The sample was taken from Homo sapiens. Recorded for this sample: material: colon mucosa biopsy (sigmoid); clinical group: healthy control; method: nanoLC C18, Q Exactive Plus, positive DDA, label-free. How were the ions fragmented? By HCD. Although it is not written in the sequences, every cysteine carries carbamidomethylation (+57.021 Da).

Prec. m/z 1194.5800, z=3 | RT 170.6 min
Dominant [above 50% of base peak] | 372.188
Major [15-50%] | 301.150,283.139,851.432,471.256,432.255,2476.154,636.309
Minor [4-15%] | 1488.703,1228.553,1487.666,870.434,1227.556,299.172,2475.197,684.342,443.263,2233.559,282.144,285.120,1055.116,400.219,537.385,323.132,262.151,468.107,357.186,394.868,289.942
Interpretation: ATQAVPAPNQQPEVFCNQIFINNEWHDAVSR selected as M+1
Conf.: 0.35
Other possibilities: ATQAVPAPNQQPEVFCNQIFINN[Deamidated]EWHDAVSR, probability 0.25; ATQAVPAPNQQPEVFCNQIFIN[Deamidated]NEWHDAVSR, probability 0.20
What each peak is (best match):
- y2 +SR, 262.151
- y4 +AV, 432.255
- y6 +HD, 684.342
- y10, 1227.556
- b3 +ATQ, 301.150
- b4 +A, 372.188
- b5 +V, 471.256
- b3-H2O, 283.139
- a5, 443.263
- internal-QAV, 299.172
- internal-TQAV, 400.219
- internal-PAPNQQ, 636.309
- y10 iso1, 1228.553